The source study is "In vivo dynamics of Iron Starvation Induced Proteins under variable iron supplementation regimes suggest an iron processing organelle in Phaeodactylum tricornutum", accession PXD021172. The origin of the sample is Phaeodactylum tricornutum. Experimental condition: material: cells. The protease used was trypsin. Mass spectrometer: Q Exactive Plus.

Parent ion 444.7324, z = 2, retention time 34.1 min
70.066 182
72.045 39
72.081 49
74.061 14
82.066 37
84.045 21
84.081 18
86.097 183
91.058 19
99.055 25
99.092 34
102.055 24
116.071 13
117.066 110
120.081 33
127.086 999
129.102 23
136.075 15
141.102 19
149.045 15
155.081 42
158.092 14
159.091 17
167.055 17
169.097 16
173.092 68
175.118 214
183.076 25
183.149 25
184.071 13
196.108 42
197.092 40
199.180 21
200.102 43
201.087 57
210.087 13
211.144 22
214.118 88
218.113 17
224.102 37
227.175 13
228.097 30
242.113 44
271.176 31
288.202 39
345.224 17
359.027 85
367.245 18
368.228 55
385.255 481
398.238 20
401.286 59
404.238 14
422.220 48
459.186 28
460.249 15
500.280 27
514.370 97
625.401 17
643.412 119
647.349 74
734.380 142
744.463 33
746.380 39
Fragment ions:
y1 +R	175.118
y2 +I	288.202
y3 +P	385.255
y4 +D	500.280
y5 +F	647.349
y6 +S	734.380
b1 +[+57.0215]-P	155.081
b2 +S	242.113
y1-NH3	158.092
y2-NH3	271.176
y3-H2O	367.245
y3-NH3	368.228
b2-H2O	224.102
a1	127.086
a2	214.118
int. PI-CO	183.149
int. PI	211.144
Imm-P	70.066
Imm-L/I	86.097
Imm-F	120.081
Match: [+57.0215]-PSFDPIR (prob. 90%)
Modifications: carbamidomethylation on the N-terminus
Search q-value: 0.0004
From protein: Uncharacterized protein (PTTT1_LOCUS33051, A0A8J9TGF6)
Location: 2-8
Organism: Phaeodactylum tricornutum
Precursor neutral mass: 887.450 Da